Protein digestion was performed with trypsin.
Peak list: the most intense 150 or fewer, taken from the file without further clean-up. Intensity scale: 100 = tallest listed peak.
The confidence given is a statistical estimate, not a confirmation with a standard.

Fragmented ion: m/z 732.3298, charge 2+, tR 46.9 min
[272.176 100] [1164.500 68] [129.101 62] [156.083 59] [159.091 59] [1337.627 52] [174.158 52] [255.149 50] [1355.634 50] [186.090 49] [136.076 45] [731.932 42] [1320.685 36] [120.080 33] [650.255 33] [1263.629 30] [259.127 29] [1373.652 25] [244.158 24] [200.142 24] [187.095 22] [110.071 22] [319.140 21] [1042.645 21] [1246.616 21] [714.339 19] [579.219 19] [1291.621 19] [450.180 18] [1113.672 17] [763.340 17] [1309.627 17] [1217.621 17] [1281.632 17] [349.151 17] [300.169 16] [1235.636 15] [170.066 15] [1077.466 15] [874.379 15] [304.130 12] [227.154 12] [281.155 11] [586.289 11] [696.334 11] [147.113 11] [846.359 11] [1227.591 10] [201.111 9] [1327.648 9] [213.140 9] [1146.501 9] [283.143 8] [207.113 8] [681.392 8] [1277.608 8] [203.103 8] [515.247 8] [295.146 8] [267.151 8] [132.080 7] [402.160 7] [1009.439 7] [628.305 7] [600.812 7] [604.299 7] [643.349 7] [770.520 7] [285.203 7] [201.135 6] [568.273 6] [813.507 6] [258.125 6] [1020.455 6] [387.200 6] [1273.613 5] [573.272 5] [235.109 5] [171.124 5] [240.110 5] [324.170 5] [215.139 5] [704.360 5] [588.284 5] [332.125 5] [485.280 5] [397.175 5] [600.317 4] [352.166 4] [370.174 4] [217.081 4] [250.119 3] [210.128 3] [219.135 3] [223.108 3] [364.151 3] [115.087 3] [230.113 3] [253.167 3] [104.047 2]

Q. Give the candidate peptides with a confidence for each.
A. WLSGEQLAEMYH
Posterior probability: 90%

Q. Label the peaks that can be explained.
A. 110.071 -> Imm-H, 136.076 -> Imm-Y, 159.091 -> Imm-W, 272.176 -> a2, 300.169 -> b2, 319.140 -> y2, 332.125 -> int(AEM), 387.200 -> b3, 402.160 -> int(SGEQ), 450.180 -> y3, 573.272 -> b5, 579.219 -> y4, 650.255 -> y5, 763.340 -> y6, 874.379 -> y7-NH3, 1020.455 -> y8, 1077.466 -> y9, 1146.501 -> y10-H2O, 1164.500 -> y10, 1277.608 -> y11

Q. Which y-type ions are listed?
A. y2, y3, y4, y5, y6, y8, y9, y10 and y11.

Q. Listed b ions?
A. b2, b3 and b5.

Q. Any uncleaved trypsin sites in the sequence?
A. The peptide contains none.